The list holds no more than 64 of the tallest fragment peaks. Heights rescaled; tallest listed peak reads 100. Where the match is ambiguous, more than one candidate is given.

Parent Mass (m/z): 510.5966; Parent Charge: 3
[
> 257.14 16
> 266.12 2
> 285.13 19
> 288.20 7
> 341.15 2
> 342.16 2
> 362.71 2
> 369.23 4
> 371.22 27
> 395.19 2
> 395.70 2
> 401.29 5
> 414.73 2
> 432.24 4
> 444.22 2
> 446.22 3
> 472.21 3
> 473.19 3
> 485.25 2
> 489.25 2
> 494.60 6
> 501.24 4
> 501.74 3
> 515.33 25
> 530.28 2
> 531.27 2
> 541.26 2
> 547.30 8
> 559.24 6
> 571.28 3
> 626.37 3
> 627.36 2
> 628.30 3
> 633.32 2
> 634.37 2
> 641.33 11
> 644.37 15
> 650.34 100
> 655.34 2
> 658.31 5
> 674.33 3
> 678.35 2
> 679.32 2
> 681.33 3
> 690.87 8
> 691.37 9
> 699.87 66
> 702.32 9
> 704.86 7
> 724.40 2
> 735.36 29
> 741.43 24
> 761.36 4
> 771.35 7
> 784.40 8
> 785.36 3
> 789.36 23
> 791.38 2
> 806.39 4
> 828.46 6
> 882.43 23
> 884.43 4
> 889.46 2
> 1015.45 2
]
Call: MVGREESPENLLR
Reliability: 0.99
Next best: -
Modified residues: none
Molecular formula: C63H108N20O22S
Precursor mass error: +0.8 ppm
Matched intensity: 64%
Bond coverage: 8 of 12
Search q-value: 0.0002
From protein: Serine/threonine protein kinase (MXAN_1892, Q1DB36)
Organism: Myxococcus xanthus
Measured neutral mass: 1528.768 Da
Order not fixed by the main ion series: G3-E6, L12-R13
Fragment matches:
- y11^2+, 650.34
- y12^2+, 699.87
- y6^2+, 371.22
- y4, 515.33
- y6, 741.43
- b7, 789.36
- y5, 644.37
- y11-H2O^2+, 641.33
- b6, 702.32
- y12-H2O^2+ isotope, 691.37
- y12-H2O^2+, 690.87
- b7-H2O, 771.35
- y2, 288.20
- y7, 828.46
- y3, 401.29
- a7, 761.36
- y5-H2O, 626.37
- int(GREE), 472.21
- a6, 674.33
- b9, 1015.45
- y7^2+, 414.73
- int(PEN), 341.15
- y6-NH3^2+, 362.71
- b7^2+, 395.19
- y6-NH3, 724.40

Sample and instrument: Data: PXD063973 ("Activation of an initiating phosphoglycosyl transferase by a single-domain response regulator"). Organism of origin: Myxococcus xanthus DK 1622. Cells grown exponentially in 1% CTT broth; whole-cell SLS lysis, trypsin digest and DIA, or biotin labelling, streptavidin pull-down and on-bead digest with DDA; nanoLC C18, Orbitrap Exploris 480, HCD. Conditions of this sample: strain: DK1622 background; material: cells. The digest was prepared with trypsin. Mass spectrometer: Orbitrap Exploris 480. Fragmentation method: HCD.